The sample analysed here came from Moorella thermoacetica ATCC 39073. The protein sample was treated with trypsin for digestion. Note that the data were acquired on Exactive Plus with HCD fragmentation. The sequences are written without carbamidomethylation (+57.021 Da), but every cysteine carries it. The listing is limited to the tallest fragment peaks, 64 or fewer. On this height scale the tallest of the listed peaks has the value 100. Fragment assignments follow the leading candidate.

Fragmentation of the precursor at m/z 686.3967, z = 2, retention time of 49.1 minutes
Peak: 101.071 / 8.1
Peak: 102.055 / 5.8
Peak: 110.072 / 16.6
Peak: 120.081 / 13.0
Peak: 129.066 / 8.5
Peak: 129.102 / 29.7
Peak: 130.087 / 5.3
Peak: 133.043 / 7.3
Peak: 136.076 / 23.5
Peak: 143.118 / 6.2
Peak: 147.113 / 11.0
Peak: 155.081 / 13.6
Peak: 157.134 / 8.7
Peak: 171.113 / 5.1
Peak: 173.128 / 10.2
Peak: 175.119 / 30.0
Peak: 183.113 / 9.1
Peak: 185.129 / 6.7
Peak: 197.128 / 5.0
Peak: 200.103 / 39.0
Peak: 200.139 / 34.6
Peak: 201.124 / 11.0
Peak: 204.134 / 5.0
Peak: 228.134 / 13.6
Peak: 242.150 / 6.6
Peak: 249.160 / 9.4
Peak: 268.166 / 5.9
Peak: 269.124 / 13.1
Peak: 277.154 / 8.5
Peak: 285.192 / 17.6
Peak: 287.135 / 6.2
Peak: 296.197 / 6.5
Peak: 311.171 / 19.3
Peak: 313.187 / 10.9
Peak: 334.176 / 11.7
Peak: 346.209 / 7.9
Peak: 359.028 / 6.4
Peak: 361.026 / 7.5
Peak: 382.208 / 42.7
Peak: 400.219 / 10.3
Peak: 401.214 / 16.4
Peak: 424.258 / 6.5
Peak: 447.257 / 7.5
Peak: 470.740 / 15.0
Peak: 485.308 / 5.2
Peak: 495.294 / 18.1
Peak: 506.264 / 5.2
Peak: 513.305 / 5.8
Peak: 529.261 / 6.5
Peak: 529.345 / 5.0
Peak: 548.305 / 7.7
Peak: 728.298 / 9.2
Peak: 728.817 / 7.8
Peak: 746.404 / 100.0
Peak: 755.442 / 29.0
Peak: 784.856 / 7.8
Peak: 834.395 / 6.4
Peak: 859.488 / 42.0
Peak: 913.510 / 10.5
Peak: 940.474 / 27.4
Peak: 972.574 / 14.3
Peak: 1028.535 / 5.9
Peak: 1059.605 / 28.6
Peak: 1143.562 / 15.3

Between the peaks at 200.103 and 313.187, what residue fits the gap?
The spacing of 113.084 matches leucine or isoleucine (L/I), whose residue mass is 113.084.

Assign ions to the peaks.
y8 at 746.404; b5-H2O at 382.208; y9 at 859.488; b3 at 200.103; y2-H2O at 200.139; y1-H2O at 129.102; y11 at 1059.605; b6-H2O at 495.294; a4 at 285.192; y10 at 972.574; y1 at 147.113; y2-NH3 at 201.124; b4 at 313.187; b5 at 400.219; int(AL-CO) at 157.134; b2 at 129.066; a2 at 101.071; y4 at 346.209; y6 at 548.305; y5 at 447.257; int(AL) at 185.129; int(GAL) at 242.150; int(PTTTGA) at 529.261; b6 at 513.305; y1-NH3 at 130.087; a6 at 485.308

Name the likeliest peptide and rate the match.
1. AGALSIIPTTTGAAK (99%)

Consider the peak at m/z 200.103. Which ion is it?
Ion: b3. m/z: 200.103. Corresponds to the first 3 residues (AGA), charge 1+.

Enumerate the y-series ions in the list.
y1, y4, y5, y6, y8, y9, y10 and y11.

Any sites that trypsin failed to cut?
It has none.

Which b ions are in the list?
b2, b3, b4, b5 and b6.